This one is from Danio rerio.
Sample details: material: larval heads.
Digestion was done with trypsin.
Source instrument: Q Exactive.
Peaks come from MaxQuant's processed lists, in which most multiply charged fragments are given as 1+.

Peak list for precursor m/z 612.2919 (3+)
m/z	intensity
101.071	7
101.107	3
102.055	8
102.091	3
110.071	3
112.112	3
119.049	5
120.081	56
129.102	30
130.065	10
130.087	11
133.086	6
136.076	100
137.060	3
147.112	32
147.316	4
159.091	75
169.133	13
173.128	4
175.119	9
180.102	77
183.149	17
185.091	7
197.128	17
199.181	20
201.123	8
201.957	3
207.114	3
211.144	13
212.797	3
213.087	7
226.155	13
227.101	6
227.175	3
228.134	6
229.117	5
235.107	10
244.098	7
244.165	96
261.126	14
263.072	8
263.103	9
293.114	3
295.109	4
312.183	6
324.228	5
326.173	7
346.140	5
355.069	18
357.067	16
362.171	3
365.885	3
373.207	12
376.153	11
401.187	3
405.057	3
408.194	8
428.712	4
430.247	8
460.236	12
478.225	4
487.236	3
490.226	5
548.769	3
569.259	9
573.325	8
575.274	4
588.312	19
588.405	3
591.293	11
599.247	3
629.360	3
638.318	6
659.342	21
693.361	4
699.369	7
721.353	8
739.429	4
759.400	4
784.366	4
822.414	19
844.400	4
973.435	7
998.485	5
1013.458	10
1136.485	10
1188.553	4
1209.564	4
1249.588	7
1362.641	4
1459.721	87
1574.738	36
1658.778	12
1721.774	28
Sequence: LM[Oxidation]DPLLYEYAGTWPK + a sodium ion in place of a proton (+21.982 Da) (site open)
Estimated confidence: 90%
Fragment annotation: 136.076 imm. Y; 244.165 y2+; 1459.721 y12+; 159.091 imm. W; 1574.738 y13+; 147.112 y1+; 129.102 y1-H2O+; 1721.774 y14+; 659.342 y6+; 199.181 int LL-CO; 822.414 y7+; 588.312 y5+; 183.149 int PL-CO; 197.128 b2-CH4SO+; 261.126 b2+; 211.144 int PL; 226.155 y2-H2O+; 130.087 y1-NH3+; 376.153 b3+; 1013.458 b8+; 235.107 int YA; 1136.485 y9+; 721.353 y12-H2O++; 430.247 y3+; 1249.588 y10+; 973.435 y8+; 699.369 b6+; 213.087 int DP; 185.091 int DP-CO; 638.318 int PLLYE[Cation:Na]; 324.228 int PLL; 478.225 y8-H2O++; 227.175 int LL; 101.107 imm. K; 207.114 y3-NH3++